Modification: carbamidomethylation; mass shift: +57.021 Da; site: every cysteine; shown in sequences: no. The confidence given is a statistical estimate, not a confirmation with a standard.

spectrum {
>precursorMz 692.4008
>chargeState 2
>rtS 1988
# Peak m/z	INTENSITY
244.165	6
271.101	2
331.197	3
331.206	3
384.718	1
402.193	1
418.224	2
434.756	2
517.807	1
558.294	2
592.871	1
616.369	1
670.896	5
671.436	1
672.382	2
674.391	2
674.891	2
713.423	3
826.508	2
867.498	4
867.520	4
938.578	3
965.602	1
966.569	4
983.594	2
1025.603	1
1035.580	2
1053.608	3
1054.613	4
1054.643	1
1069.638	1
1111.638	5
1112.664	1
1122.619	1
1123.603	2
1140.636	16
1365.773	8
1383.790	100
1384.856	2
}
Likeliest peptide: (+43.01)-SASIRIPVVSSPK (85%); anything else (15%)
Modified residues: carbamylation on the N-terminus | Formula: C60H106N18O19 | Mass error: -0.8 ppm | Intensity explained: 78% | Backbone bonds with an ion: 8 of 12 | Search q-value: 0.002 | Species: Escherichia coli | Measured neutral mass: 1382.787 Da
Matched peaks: p = 1383.790 | b11 = 1140.636 | y2 = 244.165 | b9 = 966.569 | b8 = 867.498 | b10 isotope = 1054.613 | b10 = 1053.608 | y7 = 713.423 | y3 = 331.197 | a9 = 938.578 | b5 = 558.294 | b11-NH3 = 1123.603 | y4 = 418.224 | y8 = 826.508 | b10-H2O = 1035.580 | b3-H2O = 271.101 | b11-H2O = 1122.619 | b7++ = 384.718 | b4 = 402.193 | a10 = 1025.603 | y6 = 616.369

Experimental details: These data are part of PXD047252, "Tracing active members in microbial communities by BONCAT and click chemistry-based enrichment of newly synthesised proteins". Species listed for the study: Saccharomyces cerevisiae and Escherichia coli str. K-12 substr. W3110. Sample details: extract: newly synthesised protein eluate (amino acid-blocked streptavidin beads). Peptides were generated by digestion with trypsin. Instrument for these spectra: Bruker Daltonics timsTOF series.